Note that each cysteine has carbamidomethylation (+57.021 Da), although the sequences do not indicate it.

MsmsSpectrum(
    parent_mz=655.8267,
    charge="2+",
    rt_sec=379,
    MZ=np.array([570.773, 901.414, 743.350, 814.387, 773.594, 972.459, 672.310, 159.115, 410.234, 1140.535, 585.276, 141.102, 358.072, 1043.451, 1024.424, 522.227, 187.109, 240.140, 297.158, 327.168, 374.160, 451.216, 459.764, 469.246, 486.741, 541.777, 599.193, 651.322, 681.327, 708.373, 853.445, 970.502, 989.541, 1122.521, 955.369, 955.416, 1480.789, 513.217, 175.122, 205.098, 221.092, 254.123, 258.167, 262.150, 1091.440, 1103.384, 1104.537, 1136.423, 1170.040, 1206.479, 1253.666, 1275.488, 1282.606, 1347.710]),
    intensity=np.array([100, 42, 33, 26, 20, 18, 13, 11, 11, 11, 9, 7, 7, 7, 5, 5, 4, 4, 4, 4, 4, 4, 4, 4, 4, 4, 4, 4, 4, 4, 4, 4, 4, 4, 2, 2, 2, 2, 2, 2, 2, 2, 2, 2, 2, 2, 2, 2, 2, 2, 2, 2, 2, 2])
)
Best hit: GLPAASAASGHESR, 99%
Modifications: none
Monoisotopic mass: 1309.6375 Da
Error: +1.0 ppm
Share of listed intensity explained: 67%
Bond coverage: 9 of 13
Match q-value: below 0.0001
Stretches of unproven order: G1-L2, P3-A4, G10-E12
Explained peaks:
- 175.122: y1
- 262.150: y2
- 585.276: y5
- 672.310: y6
- 743.350: y7
- 814.387: y8
- 901.414: y9
- 451.216: y9^2+
- 972.459: y10
- 1140.535: y12
- 570.773: y12^2+
- 410.234: b5
- 374.160: y3-NH3
- 955.416: y10-NH3
- 1122.521: y12-H2O
- 708.373: b9-H2O
- 327.168: PAAS internal
- 469.246: PAASAA internal

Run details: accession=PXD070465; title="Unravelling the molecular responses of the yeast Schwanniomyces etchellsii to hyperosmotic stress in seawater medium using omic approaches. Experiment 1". Cells lysed, protein cleaned on 1D SDS-PAGE gel, trypsin digestion; nanoLC C18, 45 min gradient, TripleTOF 6600plus in SWATH mode, spectral library from gel slices. Conditions of this sample: organism: Schwanniomyces etchellsii; strain: CECT 11406; material: yeast cells. The protein sample was treated with trypsin for digestion. Data were collected on TripleTOF 6600+.